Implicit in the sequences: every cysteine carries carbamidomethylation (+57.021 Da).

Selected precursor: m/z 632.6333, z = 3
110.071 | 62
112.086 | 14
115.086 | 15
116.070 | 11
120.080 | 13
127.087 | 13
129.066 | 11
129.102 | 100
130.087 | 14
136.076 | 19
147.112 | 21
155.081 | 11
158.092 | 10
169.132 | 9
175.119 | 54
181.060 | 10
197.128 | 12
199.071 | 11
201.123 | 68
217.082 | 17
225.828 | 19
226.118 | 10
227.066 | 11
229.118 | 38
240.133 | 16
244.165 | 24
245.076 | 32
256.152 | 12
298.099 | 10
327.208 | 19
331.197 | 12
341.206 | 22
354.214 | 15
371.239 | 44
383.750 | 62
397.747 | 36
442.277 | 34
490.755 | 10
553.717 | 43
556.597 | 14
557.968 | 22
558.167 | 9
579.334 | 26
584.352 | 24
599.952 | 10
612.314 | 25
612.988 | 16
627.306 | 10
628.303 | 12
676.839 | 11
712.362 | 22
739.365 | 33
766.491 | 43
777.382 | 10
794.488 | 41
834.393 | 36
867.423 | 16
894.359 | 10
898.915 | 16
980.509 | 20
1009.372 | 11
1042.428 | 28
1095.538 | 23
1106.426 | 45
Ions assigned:
175.119: y1 +R
371.239: y3 +PV
442.277: y4 +A
579.334: y5 +H
739.365: y6 +C
867.423: y7 +Q
980.509: y8 +L
490.755: y8^2
1095.538: y9 +D
612.314: y10^2 +K
676.839: y11^2 +E
712.362: y12^2 +A
834.393: y14^2 +N(+0.98)E
556.597: y14^3
898.915: y15^2 +E
229.118: b2 +VE
158.092: y1-17
354.214: y3-17
201.123: a2
110.071: imm(H)
112.086: imm(R-17)
Proposed sequence: VEN(+0.98)EAEKDLQCHAPVR
Confidence: high
Alternatives: none
Chemical formula: C78H126N24O29S; Theoretical neutral mass: 1894.8843 Da; Mass error: -3.3 ppm; Explained intensity: 40%; Cleavages seen: 13 of 15; Species: Homo sapiens; Neutral mass: 1894.878 Da; Order taken from the database: N3-E4, P14-V15

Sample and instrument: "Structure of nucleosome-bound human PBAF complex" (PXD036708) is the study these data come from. Biological source: Homo sapiens. Proteins were subjected to digestion with trypsin. Which instrument and fragmentation? Q Exactive and HCD.